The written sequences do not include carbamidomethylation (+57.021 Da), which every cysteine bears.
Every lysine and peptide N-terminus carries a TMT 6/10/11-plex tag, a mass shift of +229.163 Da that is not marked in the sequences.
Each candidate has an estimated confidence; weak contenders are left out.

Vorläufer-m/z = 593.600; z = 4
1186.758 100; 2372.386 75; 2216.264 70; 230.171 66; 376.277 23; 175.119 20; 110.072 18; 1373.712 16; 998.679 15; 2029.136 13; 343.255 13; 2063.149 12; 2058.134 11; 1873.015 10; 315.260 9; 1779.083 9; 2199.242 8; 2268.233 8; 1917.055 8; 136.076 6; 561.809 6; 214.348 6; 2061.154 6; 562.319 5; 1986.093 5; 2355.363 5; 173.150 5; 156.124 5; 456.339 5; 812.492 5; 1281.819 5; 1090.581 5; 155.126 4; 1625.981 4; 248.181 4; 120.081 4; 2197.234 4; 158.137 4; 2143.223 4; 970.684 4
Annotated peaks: 175.12 y1+, 1090.58 y6+, 1373.71 y8+, 2029.14 y13+, 343.26 b1+, 456.34 b2+, 998.68 b6+, 1281.82 b8+, 315.26 a1+, 970.68 a6+, 110.07 H immonium, 120.08 F immonium, 230.17 intact tag
Plausible peptides: {"IIGAGKPWHKNCFR": 0.90}
Formula: C101[13C]12H178N27[15N]3O23S
Intensity explained: 32%
Bond coverage: 5 of 13
Observed mass: 2370.371 Da
Order taken from the database: G3-K6, P7-W8, H9-F13

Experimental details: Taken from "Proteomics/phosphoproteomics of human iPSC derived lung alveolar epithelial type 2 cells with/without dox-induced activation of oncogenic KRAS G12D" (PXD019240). Sample: Homo sapiens. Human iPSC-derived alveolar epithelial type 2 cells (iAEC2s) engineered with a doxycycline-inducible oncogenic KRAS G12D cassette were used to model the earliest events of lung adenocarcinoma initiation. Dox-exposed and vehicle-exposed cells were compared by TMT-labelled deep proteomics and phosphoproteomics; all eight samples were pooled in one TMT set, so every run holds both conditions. Recorded for this sample: strain: iPSC line with NKX2-1 GFP and SFTPC tdTomato reporters; material: iPSC-derived alveolar epithelial type 2 cells; genotype: doxycycline-inducible KRAS G12D in AAVS1; extract: whole proteome; tmt mix: doxycycline vs vehicle. Digestion of the proteins employed trypsin. The instrument was Q Exactive HF-X. Where isotope peaks gave a fragment's charge, it was converted to its singly charged m/z.